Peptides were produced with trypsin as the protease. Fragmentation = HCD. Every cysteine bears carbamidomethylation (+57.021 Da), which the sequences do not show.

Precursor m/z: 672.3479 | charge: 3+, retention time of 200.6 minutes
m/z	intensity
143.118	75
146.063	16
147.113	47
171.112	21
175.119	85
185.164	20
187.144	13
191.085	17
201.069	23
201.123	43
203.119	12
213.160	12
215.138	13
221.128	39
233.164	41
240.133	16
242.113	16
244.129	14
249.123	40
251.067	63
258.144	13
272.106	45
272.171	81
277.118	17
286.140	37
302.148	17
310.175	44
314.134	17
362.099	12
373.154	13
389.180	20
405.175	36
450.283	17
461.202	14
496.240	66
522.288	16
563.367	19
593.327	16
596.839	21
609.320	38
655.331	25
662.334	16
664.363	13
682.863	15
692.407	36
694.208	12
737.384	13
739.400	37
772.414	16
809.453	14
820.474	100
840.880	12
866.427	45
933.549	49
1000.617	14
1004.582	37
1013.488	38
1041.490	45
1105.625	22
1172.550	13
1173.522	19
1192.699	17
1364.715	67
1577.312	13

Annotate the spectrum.
175.12: y1; 272.11: b3-H2O; 286.14: internal-IGN(deam); 373.15: b4-H2O; 450.28: y3; 563.37: y4; 596.84: y10(2+); 682.86: y12(2+); 692.41: y5; 739.40: y13(2+); 820.47: y6; 933.55: y7; 1004.58: y8; 1105.63: y9; 1364.72: y12

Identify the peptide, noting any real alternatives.
MASTFIGN(deam)STAIQELFKR - 99%

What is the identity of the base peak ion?
m/z: 820.474 | Ion: y6 | Description: the last 6 residues (QELFKR), charge 1+

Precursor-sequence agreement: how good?
We calculate m/z 672.3471, so the error is +1.2 ppm.

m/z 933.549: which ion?
The m/z 933.549 peak is y7, meaning the last 7 residues (IQELFKR), charge 1+.